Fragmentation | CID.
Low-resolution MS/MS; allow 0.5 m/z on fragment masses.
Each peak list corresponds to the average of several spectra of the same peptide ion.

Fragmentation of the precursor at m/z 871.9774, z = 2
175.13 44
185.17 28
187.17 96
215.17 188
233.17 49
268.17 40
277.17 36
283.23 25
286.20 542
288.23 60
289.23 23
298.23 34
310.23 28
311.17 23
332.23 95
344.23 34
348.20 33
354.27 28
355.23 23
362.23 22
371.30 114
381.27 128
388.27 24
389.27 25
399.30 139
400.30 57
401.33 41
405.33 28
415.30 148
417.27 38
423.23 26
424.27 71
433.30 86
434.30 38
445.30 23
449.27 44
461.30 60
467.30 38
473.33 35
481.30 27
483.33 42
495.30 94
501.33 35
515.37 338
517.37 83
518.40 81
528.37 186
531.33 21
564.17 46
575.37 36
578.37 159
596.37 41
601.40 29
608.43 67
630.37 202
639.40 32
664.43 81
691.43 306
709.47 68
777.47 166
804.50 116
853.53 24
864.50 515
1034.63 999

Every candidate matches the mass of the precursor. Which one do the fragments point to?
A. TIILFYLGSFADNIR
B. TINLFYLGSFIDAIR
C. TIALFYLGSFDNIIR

TIALFYLGSFDNIIR, candidate C. Compare the matched b and y ions: 6 for A, 3 for B and 14 for C.

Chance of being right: 99%
Peak identities: 175.13 (y1), 187.17 (a2), 215.17 (b2), 268.17 (b3-H2O), 286.20 (b3), 288.23 (y2), 371.30 (a4), 381.27 (b4-H2O), 399.30 (b4), 401.33 (y3), 461.30 (y8^2), 515.37 (y4), 528.37 (b5-H2O), 630.37 (y5), 691.43 (b6-H2O), 709.47 (b6), 777.47 (y6), 804.50 (b7-H2O), 864.50 (y7), 1034.63 (y9)